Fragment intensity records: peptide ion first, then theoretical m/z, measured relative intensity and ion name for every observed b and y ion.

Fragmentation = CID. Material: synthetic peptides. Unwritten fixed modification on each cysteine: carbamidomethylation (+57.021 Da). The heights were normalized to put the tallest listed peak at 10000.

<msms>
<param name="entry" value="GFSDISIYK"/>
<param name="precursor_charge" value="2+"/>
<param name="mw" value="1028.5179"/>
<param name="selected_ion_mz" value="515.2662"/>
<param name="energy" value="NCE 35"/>
<mz>147.113 205.097 292.129 310.176 407.156 413.221 423.260 486.755 510.292 607.272 623.376 720.356 738.403 825.435 883.420</mz>
<rel_int>100 2800 800 1400 700 400 600 300 1500 400 1000 500 1600 10000 500</rel_int>
<assignment>"y1+" "b2+" "b3+" "y2+" "b4+" "y7++" "y3+" "y8++" "y4+" "b6+" "y5+" "b7+" "y6+" "y7+" "b8+"</assignment>
</msms>

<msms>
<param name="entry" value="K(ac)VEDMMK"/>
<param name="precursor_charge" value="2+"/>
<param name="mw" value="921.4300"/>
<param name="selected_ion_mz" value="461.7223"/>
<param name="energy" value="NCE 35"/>
<mz>147.113 257.629 262.614 270.181 278.153 376.669 388.669 399.224 409.194 514.251 524.221 645.291 653.263 752.332 776.332</mz>
<rel_int>700 400 100 2000 600 100 800 700 2000 1400 1100 500 10000 1300 900</rel_int>
<assignment>"y1+" "b4++" "y4++" "b2+" "y2+" "y6++" "b6++" "b3+" "y3+" "b4+" "y4+" "b5+" "y5+" "y6+" "b6+"</assignment>
</msms>

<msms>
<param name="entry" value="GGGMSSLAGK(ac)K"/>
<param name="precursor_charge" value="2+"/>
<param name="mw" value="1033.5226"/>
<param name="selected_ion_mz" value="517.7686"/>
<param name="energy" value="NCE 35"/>
<mz>147.113 172.072 303.112 317.218 366.716 374.240 390.144 432.236 445.277 460.747 477.176 489.258 558.361 590.260 645.393 661.297 718.319 732.425 863.466 888.424 920.487</mz>
<rel_int>200 700 1400 600 100 5898 1500 1100 6201 1700 600 400 2400 1600 4700 1700 300 10000 200 2700 100</rel_int>
<assignment>"y1+" "b3+" "b4+" "y2+" "y7++" "y3+" "b5+" "y8++" "y4+" "y9++" "b6+" "y10++" "y5+" "b7+" "y6+" "b8+" "b9+" "y7+" "y8+" "b10+" "y9+"</assignment>
</msms>

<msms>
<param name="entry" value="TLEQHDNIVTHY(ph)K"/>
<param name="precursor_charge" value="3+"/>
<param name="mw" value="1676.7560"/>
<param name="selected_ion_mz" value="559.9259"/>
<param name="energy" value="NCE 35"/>
<mz>215.139 264.104 305.153 314.628 344.182 364.162 390.142 419.688 420.704 472.240 476.230 477.726 525.764 527.201 535.239 576.288 603.769 609.299 628.249 644.818 667.798 724.326 727.317 732.319 766.332 788.861 838.369 840.402 951.453 954.444 1050.521</mz>
<rel_int>1200 300 200 700 300 800 800 600 300 400 1700 1000 900 2700 700 100 2300 200 5098 300 500 5400 2500 10000 200 1100 800 300 1801 300 300</rel_int>
<assignment>"b2+" "y3++" "b5++" "y4++" "b3+" "y5++" "y2+" "b7++" "y6++" "b4+" "b8++" "y7++" "b9++" "y3+" "y8++" "b10++" "y9++" "b5+" "y4+" "b11++" "y10++" "b6+" "y5+" "y11++" "b12++" "y12++" "b7+" "y6+" "b8+" "y7+" "b9+"</assignment>
</msms>

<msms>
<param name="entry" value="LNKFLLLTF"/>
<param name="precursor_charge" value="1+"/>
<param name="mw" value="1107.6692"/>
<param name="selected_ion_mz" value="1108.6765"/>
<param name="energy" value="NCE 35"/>
<mz>356.229 503.298 606.386 616.382 729.466 753.455 842.550 881.549 943.598 995.592</mz>
<rel_int>200 400 100 1100 3701 300 7300 800 10000 400</rel_int>
<assignment>"b3+" "b4+" "y5+" "b5+" "b6+" "y6+" "b7+" "y7+" "b8+" "y8+"</assignment>
</msms>

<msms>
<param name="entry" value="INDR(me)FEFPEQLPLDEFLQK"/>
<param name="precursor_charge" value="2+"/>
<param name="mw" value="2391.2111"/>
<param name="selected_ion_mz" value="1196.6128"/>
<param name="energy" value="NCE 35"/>
<mz>388.255 513.278 535.324 660.346 664.366 680.361 779.393 789.389 807.420 864.933 866.943 892.477 929.455 936.457 940.477 989.530 1002.989 1025.536 1033.510 1059.531 1083.049 1102.614 1123.560 1140.071 1162.553 1230.673 1290.611 1359.715 1403.695 1456.768 1500.748 1603.837 1613.832 1728.859 1732.879 1857.902</mz>
<rel_int>200 100 800 100 2300 100 900 2200 100 200 100 100 300 4399 200 5498 400 1600 200 400 400 1400 600 200 2100 400 2700 100 10000 2800 500 1600 1200 3899 100 1000</rel_int>
<assignment>"y3+" "b4+" "y4+" "b5+" "y5+" "y11++" "y6+" "b6+" "b13++" "b14++" "y14++" "y7+" "b15++" "b7+" "y15++" "y8+" "b16++" "y16++" "b8+" "b17++" "y17++" "y9+" "b18++" "y18++" "b9+" "y10+" "b10+" "y11+" "b11+" "y12+" "b12+" "y13+" "b13+" "b14+" "y14+" "b15+"</assignment>
</msms>